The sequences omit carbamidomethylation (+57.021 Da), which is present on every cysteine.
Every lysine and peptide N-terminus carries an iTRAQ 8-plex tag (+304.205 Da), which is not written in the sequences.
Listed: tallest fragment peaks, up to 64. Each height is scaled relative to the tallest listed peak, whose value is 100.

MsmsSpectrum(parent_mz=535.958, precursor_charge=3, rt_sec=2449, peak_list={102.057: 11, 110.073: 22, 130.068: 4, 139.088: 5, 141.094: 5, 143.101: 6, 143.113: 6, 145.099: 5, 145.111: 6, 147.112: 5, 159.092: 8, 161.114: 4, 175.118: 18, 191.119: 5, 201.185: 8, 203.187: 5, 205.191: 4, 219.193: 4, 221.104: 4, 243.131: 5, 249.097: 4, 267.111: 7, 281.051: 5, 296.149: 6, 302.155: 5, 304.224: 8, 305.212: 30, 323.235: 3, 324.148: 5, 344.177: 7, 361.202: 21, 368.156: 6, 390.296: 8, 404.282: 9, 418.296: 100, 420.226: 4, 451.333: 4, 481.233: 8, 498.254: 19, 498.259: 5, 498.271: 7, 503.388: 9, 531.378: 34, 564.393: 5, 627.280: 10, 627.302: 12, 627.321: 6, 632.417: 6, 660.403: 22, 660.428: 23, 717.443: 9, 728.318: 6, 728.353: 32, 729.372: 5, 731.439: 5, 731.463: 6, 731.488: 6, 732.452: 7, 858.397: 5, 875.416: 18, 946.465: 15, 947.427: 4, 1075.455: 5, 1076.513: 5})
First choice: LLEAFTEHWR
Confidence: 99%
PTMs: only the fixed ones | Elemental formula: C68[13C]7H112N19[15N]O19 | Backbone bonds with an ion: 9 of 9 | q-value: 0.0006 | Residues the ladder does not order: none
Peaks accounted for:
| m/z | ion |
|---|---|
| 418.296 | b1 |
| 531.378 | b2 |
| 728.353 | y5 |
| 305.212 | whole tag |
| 660.428 | b3 |
| 110.073 | imm H |
| 361.202 | y2 |
| 175.118 | y1 |
| 875.416 | y6 |
| 946.465 | y7 |
| 627.302 | y4 |
| 102.057 | imm E |
| 503.388 | a2 |
| 481.233 | y3-NH3 |
| 159.092 | imm W |
| 390.296 | a1 |
| 267.111 | int. EH |
| 344.177 | y2-NH3 |
| 731.463 | b4 |
| 632.417 | a3 |
| 368.156 | int. TEH |
| 324.148 | int. HW |
| 498.259 | y3 |
| 858.397 | y6-NH3 |
| 249.097 | int. EH-H2O |

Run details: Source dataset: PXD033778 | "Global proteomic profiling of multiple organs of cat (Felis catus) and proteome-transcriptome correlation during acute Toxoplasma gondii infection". The sample was prepared from Felis catus. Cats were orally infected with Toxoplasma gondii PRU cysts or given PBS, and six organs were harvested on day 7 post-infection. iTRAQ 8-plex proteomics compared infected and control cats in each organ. Sample details: time: 7 days post-infection. Enzyme: trypsin. Instrument used: TripleTOF 5600.